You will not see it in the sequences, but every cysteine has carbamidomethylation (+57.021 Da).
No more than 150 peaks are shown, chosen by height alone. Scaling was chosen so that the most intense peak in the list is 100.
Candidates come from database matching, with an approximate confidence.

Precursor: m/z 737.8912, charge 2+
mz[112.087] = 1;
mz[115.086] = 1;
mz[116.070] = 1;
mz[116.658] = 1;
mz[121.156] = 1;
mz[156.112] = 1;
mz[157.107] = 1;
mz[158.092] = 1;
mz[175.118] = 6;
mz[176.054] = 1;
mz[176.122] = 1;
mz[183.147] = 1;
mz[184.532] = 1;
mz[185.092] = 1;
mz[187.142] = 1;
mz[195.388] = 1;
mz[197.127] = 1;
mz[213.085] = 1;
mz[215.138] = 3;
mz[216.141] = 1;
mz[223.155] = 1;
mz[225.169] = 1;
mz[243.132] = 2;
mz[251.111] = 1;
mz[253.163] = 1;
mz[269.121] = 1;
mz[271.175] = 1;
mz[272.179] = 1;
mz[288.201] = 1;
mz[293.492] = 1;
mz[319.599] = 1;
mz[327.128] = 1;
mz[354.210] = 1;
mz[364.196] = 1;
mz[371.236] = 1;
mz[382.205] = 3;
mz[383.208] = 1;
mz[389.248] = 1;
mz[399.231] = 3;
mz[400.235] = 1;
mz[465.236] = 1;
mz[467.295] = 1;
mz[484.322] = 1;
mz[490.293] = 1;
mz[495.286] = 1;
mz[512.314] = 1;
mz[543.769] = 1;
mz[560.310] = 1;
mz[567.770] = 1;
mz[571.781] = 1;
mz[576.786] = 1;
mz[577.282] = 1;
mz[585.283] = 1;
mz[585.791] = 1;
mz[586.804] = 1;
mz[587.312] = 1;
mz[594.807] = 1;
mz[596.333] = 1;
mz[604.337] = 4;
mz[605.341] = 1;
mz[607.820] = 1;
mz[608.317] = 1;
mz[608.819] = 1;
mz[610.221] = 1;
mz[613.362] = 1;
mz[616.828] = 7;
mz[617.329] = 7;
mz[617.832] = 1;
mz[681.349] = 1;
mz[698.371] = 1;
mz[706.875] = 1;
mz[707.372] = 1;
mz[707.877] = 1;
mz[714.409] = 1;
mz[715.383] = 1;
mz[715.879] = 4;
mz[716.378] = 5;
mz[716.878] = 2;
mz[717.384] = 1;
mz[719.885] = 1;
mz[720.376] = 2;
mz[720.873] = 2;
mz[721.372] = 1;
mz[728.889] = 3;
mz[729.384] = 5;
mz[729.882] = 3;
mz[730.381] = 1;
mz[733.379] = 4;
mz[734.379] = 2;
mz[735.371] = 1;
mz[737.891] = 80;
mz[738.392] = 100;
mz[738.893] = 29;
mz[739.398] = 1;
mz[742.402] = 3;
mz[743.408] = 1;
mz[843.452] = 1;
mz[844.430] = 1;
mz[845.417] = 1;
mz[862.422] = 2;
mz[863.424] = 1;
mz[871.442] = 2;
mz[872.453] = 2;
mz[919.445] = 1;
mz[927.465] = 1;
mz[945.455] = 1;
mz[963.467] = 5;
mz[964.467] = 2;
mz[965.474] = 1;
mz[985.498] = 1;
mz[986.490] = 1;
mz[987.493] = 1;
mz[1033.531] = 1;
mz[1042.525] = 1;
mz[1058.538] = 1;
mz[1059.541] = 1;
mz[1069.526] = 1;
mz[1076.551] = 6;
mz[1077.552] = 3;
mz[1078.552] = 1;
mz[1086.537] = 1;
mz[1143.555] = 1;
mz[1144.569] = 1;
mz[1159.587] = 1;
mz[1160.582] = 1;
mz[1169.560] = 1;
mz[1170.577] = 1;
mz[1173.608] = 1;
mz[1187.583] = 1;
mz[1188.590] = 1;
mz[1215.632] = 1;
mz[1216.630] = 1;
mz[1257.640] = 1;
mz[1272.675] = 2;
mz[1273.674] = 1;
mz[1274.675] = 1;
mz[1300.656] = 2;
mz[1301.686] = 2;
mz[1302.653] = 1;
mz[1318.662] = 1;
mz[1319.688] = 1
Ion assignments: 175.118 is y1 +R; 288.201 is y2 +L; 389.248 is y3 +T; 490.293 is y4 +T; 604.337 is y5 +N; 733.379 is y6 +E; 862.422 is y7 +E; 963.467 is y8 +T; 1076.551 is y9 +L; 399.231 is b3 +[+43.0058]-VQK; 512.314 is b4 +L; 613.362 is b5 +T; 742.402 is b6 +E; 871.442 is b7 +E; 1086.537 is b9 +NT; 543.769 is b9++; 1187.583 is b10 +T; 1300.656 is b11 +L; 157.107 is y1-H2O; 158.092 is y1-NH3; 271.175 is y2-NH3; 587.312 is y5-NH3; 945.455 is y8-H2O; 1058.538 is y9-H2O; 382.205 is b3-NH3; 495.286 is b4-NH3; 596.333 is b5-NH3; 1169.560 is b10-H2O; 585.283 is b10-H2O++; 115.086 is a1; 371.236 is a3; 484.322 is a4; 714.409 is a6; 843.452 is a7; 1159.587 is a10; 1272.675 is a11; 728.889 is p-H2O++; 729.384 is p-NH3++; 737.891 is p++; 187.142 is internal LT-CO; 197.127 is internal LT-H2O; 215.138 is internal LT; 112.087 is R-NH3 immonium; 176.122 is y1 iso1; 216.141 is internal LT iso1; 272.179 is y2-NH3 iso1; 383.208 is b3-NH3 iso1; 400.235 is b3 iso1; 605.341 is y5 iso1; 729.882 is p-NH3++ iso1; 730.381 is p-NH3++ iso2; 734.379 is y6 iso1; 738.392 is p++ iso1; 738.893 is p++ iso2; 739.398 is p++ iso3; 743.408 is b6 iso1; 863.424 is y7 iso1; 872.453 is b7 iso1; 964.467 is y8 iso1; 965.474 is y8 iso2; 1059.541 is y9-H2O iso1; 1077.552 is y9 iso1; 1078.552 is y9 iso2; 1160.582 is a10 iso1; 1188.590 is b10 iso1; 1273.674 is a11 iso1; 1274.675 is a11 iso2
Putative peptide: [+43.0058]-VQKLTEENTTLR 99%
Theoretical neutral mass: 1473.7787 Da
Mass error: -7.4 ppm
Matched intensity: 83%
Source protein: Retrotransposon-derived protein PEG10 (PEG10, Q86TG7)
Location: 34-45
Protein's organism: Homo sapiens
Neutral mass: 1473.768 Da
Stretches of unproven order: V1-K3

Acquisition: Taxon: Homo sapiens. Peptides were fragmented with HCD.